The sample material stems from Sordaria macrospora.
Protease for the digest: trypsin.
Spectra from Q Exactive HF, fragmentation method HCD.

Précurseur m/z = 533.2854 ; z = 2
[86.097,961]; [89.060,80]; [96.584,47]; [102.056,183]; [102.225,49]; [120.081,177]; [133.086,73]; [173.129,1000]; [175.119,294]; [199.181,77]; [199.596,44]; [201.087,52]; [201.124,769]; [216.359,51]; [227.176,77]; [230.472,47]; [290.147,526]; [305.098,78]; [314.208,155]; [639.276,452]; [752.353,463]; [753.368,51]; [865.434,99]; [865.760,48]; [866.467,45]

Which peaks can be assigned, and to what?
a2 173.129, L/I immonium 86.097, b2 201.124, y2 290.147, y6 752.353, y5 639.276, y1 175.119, F immonium 120.081, b3 314.208, y7 865.434, int. LL 227.176, int. LL-CO 199.181

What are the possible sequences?
- SLLLSFDDR, probability 0.99

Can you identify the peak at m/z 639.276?
The peak at m/z 639.276 is the ion y5, which here means the last 5 residues (SFDDR), charge 1+.

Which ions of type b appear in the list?
b2 and b3.

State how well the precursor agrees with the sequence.
The expected m/z is 533.2824, making the error +5.6 ppm.

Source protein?
eIF-2-alpha kinase activator GCN1 (SMACR_07644, A0A8S8ZWV6), residues 2191 to 2199.